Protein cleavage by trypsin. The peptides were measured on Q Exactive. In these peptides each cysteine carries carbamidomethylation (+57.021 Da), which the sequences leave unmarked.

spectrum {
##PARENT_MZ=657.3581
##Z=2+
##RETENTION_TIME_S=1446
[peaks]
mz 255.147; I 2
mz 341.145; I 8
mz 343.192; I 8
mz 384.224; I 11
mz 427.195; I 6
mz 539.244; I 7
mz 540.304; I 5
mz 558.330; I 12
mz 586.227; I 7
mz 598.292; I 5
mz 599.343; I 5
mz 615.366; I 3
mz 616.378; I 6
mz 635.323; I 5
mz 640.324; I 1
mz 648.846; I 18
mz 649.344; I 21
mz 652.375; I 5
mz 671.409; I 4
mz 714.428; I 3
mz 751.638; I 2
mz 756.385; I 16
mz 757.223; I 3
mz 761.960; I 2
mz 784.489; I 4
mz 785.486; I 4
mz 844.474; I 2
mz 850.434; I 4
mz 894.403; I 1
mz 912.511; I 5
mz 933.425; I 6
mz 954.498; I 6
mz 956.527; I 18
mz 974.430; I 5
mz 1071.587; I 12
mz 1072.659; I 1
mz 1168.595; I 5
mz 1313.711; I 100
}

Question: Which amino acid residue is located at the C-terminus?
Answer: K, that is, lysine.

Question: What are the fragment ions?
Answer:
558.330	y5
671.409	y6
784.489	y7
956.527	y9
1071.587	y10
756.385	b7
954.498	b9
343.192	y3-NH3
540.304	y5-H2O
341.145	b3-NH3
648.846	precursor-NH3^2
1313.711	precursor
649.344	precursor-NH3^2 13C
785.486	y7 13C

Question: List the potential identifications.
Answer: {"NKDGDLLPTNVK": "99%"}